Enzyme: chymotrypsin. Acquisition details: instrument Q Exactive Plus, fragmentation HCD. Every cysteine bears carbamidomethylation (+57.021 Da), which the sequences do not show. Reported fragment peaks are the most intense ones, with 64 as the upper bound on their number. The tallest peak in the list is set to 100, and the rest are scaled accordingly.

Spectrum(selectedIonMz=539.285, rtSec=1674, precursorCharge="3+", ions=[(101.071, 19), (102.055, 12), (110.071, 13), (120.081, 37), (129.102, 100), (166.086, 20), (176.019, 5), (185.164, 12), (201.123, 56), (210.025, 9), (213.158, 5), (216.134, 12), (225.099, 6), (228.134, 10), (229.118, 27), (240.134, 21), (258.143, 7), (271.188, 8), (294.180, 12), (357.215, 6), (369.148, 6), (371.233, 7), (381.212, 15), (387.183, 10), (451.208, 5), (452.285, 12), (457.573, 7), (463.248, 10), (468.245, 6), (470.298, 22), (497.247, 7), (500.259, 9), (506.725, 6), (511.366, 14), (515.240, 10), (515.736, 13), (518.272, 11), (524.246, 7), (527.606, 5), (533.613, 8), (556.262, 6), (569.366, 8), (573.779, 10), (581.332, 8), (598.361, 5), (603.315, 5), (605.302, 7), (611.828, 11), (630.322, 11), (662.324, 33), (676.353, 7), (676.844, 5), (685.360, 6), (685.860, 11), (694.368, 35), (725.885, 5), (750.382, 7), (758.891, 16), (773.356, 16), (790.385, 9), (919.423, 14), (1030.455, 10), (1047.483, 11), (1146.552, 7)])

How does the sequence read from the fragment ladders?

The precursor at m/z 539.285 with charge 3+ has a neutral mass of 1614.833 Da.

y series, C-terminal residue first, counted from water plus a proton (19.018):
y1 166.086: +147.068 = F
y2 294.180: +128.094 = K
y3 381.212: +87.032 = S
y4 518.272: +137.060 = H
y5 605.302: +87.030 = S
y6 662.324: +57.022 = G
y7 790.385: +128.061 = Q
y8 919.423: +129.038 = E
y9 1047.483: +128.060 = Q
y10 1146.552: +99.069 = V
Last y ion to MH+: 469.29 = a gap of unknown composition

Reading from the N-terminal end, the b series starts at a proton (1.007):
b2 229.118: +228.111 = a mass that would fit D + L/I, or E + V, or M + P
b3 357.215: +128.097 = K
b4 470.298: +113.083 = L/I
b5 569.366: +99.068 = V

These singly charged ions give only part of the sequence: [228.111 Da]KLVQEQGSHSKF. L = Leu or Ile.

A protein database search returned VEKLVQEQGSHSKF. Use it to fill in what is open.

VE accounts for the 228.111 gap (calc. 228.111).
The peptide's calculated mass is 1614.837 Da.

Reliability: firm, 99%
Peaks accounted for: 101.071 imm Q, 102.055 imm E, 110.071 imm H, 120.081 imm F, 166.086 y1, 185.164 int(LV-CO), 201.123 a2, 213.158 int(LV), 216.134 int(SK), 225.099 int(SH), 228.134 int(VQ), 229.118 b2, 240.134 int(EK-H2O), 258.143 int(EK), 294.180 y2, 357.215 b3, 381.212 y3, 387.183 y7-NH3^2, 451.208 y8-H2O^2, 452.285 b4-H2O, 463.248 y12^3, 470.298 b4, 500.259 y4-H2O, 515.240 y9-H2O^2, 515.736 y9-NH3^2, 518.272 y4, 524.246 y9^2, 533.613 precursor-NH3^3, 569.366 b5, 573.779 y10^2, 605.302 y5, 630.322 y11^2, 662.324 y6, 685.360 y12-H2O^2, 685.860 y12-NH3^2, 694.368 y12^2, 725.885 b13^2, 750.382 y13-NH3^2, 758.891 y13^2, 773.356 y7-NH3, 790.385 y7, 919.423 y8, 1030.455 y9-NH3, 1047.483 y9, 1146.552 y10